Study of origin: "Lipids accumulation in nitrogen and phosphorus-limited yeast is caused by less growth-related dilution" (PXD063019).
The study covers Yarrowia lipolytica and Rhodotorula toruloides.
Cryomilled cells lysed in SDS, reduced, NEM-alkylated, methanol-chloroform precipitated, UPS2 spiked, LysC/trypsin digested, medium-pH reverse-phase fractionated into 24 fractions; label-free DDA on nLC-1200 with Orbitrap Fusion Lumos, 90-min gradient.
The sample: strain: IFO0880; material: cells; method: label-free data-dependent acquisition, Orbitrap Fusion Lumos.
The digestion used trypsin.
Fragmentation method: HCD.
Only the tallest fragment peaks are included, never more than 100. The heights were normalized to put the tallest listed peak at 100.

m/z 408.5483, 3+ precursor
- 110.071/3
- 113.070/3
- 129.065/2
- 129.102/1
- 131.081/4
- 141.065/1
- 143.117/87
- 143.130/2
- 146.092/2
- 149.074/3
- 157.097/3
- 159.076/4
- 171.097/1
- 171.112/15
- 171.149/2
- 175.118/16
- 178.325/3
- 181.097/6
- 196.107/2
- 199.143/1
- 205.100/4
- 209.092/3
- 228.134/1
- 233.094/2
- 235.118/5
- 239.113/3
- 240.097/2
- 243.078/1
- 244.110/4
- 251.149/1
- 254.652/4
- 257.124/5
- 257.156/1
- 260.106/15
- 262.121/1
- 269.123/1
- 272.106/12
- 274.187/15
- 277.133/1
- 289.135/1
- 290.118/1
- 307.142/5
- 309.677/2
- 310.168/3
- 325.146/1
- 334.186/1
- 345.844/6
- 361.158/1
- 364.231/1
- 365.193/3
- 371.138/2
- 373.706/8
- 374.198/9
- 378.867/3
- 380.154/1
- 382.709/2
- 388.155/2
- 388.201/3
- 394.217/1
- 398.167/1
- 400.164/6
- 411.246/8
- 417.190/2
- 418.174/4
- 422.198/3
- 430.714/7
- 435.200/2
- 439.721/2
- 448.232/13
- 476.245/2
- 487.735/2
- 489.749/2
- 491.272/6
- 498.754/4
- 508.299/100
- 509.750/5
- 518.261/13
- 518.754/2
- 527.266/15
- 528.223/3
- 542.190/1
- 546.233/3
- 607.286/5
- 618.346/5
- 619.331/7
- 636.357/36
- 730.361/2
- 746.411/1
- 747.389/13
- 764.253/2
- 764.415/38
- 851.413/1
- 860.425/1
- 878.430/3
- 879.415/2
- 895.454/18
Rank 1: AVGTMQQPHVR [very strong, 99%]
Modified residues: none
Molecular formula: C51H86N18O15S
Precursor error: -0.8 ppm
Share of listed intensity explained: 78%
Backbone bonds with an ion: 9 of 10
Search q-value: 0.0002
Precursor neutral mass: 1222.623 Da
Labelled peaks:
110.07: Imm-H
129.10: int. VG-CO
131.08: int. GT-CO
141.07: int. GT-H2O
143.12: a2
157.10: int. VG
159.08: int. GT
171.11: b2
175.12: y1
205.10: int. TM-CO
228.13: b3
233.09: int. TM
235.12: int. PH
254.65: y4++
257.12: int. QQ
260.11: int. MQ
272.11: int. GTM-H2O
274.19: y2
290.12: int. GTM
310.17: y5-NH3++
334.19: int. PHV
374.20: y6-NH3++
382.71: y6++
394.22: y3-NH3
411.25: y3
418.17: int. GTMQ
439.72: y7-NH3++
448.23: y7++
489.75: y8-H2O++
491.27: y4-NH3
498.75: y8++
508.30: y4
518.26: y9-H2O++
518.75: y9-NH3++
527.27: y9++
619.33: y5-NH3
636.36: y5
747.39: y6-NH3
764.42: y6
878.43: y7-NH3
895.45: y7